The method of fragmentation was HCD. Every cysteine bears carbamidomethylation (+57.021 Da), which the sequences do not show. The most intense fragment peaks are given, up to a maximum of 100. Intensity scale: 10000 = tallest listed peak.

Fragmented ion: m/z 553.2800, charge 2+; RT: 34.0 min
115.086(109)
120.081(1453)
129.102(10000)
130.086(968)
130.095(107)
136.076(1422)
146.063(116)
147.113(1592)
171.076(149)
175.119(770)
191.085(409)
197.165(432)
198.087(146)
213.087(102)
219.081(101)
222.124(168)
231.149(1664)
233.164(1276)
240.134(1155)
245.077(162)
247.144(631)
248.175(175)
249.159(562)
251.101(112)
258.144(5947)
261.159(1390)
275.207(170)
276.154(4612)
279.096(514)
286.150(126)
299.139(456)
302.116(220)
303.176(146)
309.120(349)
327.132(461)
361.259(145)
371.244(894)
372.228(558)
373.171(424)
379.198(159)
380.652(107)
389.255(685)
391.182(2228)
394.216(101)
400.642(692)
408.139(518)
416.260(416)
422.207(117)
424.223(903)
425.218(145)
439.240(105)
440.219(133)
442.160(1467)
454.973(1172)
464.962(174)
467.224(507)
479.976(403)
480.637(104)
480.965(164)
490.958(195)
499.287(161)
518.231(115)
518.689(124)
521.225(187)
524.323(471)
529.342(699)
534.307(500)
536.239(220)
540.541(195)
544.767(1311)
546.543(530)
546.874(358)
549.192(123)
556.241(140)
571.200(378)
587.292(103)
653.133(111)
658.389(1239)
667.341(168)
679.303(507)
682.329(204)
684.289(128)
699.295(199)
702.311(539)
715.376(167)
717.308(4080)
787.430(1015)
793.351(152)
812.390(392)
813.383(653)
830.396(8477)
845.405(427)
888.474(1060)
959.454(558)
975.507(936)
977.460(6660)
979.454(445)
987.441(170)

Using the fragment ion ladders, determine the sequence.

The 2+ precursor at m/z 553.2800 corresponds to a neutral mass of 1104.545 Da.

y ions in order from the C-terminus, measured from water plus a proton (19.018):
y1 147.113: +128.095 = K
y2 276.154: +129.041 = E
y3 391.182: +115.028 = D
y5 717.308: +326.126 = possibly Y + Y
y7 977.460: +260.152 = maybe F + L/I; order not shown
Last y ion to MH+: 128.09 = K

b ladder, starting at 1.007 for a proton, read from the N-terminus:
b? 389.255: +388.248 = a gap, not read here
b? 715.376: +326.121 = possibly Y + Y
b? 830.396: +115.020 = D
b? 959.454: +129.058 = E
Taking water and the last b ion from MH+ leaves 128.09 = K

The steps fix K[260.152 Da][326.121 Da]DEK, where a mass stands for residues that they leave open.

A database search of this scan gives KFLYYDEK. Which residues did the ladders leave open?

FL accounts for the 260.152 gap (calc. 260.152).
YY accounts for the 326.121 gap (calc. 326.127).
Total: 1104.549 Da calculated, 1104.545 Da from the precursor.

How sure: 98%
Fragment assignments:
mz,ion
120.08,imm. F
129.10,y1-H2O
130.09,y1-NH3
136.08,imm. Y
147.11,y1
233.16,internal FL-CO
245.08,internal DE
248.18,a2
251.10,internal YD-CO
258.14,y2-H2O
261.16,internal FL
276.15,y2
279.10,internal YD
299.14,internal YY-CO
327.13,internal YY
361.26,a3
371.24,b3-H2O
372.23,b3-NH3
373.17,y3-H2O
389.26,b3
391.18,y3
408.14,internal YDE
424.22,internal FLY
440.22,internal LYY
442.16,internal YYD
534.31,b4-H2O
536.24,y4-H2O
544.77,p-NH3^2
571.20,internal YYDE
699.30,y5-H2O
715.38,b5
717.31,y5
812.39,b6-H2O
813.38,b6-NH3
830.40,b6
959.45,b7
977.46,y7